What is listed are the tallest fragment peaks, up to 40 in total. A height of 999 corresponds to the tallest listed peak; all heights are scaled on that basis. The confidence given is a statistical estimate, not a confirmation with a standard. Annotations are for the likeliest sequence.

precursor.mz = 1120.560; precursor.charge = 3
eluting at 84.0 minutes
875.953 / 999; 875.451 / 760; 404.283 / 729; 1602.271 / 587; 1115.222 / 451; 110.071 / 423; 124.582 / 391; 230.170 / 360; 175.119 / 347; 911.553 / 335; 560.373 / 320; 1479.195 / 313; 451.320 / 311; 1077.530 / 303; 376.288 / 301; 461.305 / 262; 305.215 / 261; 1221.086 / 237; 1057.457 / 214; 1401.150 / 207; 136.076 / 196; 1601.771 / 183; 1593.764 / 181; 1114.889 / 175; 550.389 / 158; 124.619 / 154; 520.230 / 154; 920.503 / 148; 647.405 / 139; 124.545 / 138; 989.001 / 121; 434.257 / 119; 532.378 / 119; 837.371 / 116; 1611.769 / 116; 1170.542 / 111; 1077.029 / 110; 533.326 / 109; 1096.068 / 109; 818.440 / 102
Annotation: 175.12 y(1)+, 520.23 y(4)+, 837.37 y(7)+, 1057.46 y(9)+, 1170.54 y(10)+, 1077.03 y(19)++, 404.28 b(1)+, 461.31 b(2)+, 560.37 b(3)+, 647.41 b(4)+, 920.50 b(7)+, 875.45 b(15)++, 376.29 a(1)+, 532.38 a(3)+, 1114.89 precursor-NH3+++, 136.08 imm. Y, 305.22 intact tag, 875.95 b(15)++ isotope, 1115.22 precursor-NH3+++ isotope
Interpretation: (+304.21)-VGVSGSEASEALSRDPETLLGYSMVGC(+57.02)QR
P(correct): 90%
Modifications: a TMTpro tag on the N-terminus and carbamidomethylation on C27
Calculated monoisotopic mass: 3358.6458 Da
Bond coverage: 12 of 28
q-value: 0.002
Organism: Mus musculus
Measured neutral mass: 3358.658 Da
Order taken from the database: G5-E7, A8-E10, A11-D15, P16-L19, G21-Y22, S23-V25, G26-Q28

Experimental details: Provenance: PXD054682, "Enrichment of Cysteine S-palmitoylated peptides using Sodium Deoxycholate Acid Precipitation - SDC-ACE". The study's record names Acyrthosiphon pisum and Mus musculus. Sample conditions: material: tissue membrane protein fraction (pooled TMT mix of six tissues); tmt channels: kidney, heart, brain, liver, brown adipose tissue, white adipose tissue (2 replicates each), tissue mixture; extract: SDC-ACE enriched de-palmitoylated peptides; method: TMTpro labelling, high pH RP fractionation, Orbitrap Exploris 480, HCD; fraction: high pH fraction 05. Cleaved with trypsin. Fragmentation used: HCD.